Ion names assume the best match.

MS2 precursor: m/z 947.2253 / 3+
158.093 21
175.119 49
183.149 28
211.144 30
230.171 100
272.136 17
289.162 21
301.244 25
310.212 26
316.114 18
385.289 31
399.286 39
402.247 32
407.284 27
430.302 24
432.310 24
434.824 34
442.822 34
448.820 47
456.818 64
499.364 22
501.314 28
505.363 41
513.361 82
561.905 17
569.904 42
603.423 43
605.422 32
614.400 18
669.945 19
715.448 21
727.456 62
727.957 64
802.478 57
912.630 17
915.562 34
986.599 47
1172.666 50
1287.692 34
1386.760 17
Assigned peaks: 175.119: y1 +R, 289.162: y2 +N, 402.247: y3 +L, 501.314: y4 +V, 614.400: y5 +L, 715.448: y6 +T, 802.478: y7 +S, 915.562: y8 +L, 986.599: y9 +A, 1172.666: y11 +GE, 1287.692: y12 +D, 1386.760: y13 +V, 407.284: b3 2+ +(tmt)-K(tmt)P(ox)L, 912.630: b4 +V, 456.818: b4 2+, 513.361: b5 2+ +I, 569.904: b6 2+ +I, 605.422: b7 2+ +A, 669.945: b8 2+ +E, 727.456: b9 2+ +D, 158.093: y1-NH3, 272.136: y2-NH3, 316.114: internal AED, 230.171: intact tag, 727.957: b9 2+ isotope
Putative IDs:
1. (tmt)-K(tmt)P(ox)LVIIAEDVDGEALSTLVLNR (70%)
2. something unlisted (30%)

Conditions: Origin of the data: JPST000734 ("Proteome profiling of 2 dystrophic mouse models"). The sample comes from Mus musculus. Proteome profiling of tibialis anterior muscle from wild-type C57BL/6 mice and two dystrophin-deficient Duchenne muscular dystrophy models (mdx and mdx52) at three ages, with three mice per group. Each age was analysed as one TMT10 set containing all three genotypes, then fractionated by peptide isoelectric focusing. The sample: strain: C57BL/6 background; material: tibialis anterior muscle; health: mixed: healthy and Duchenne muscular dystrophy models; time: 80 weeks of age; multiplexed genotypes: wild type, mdx, mdx52 (3 mice each); fraction: IEF fraction 46. Cleavage enzyme: trypsin. The peptide ions were fragmented by HCD; the mass spectrometer was Q Exactive.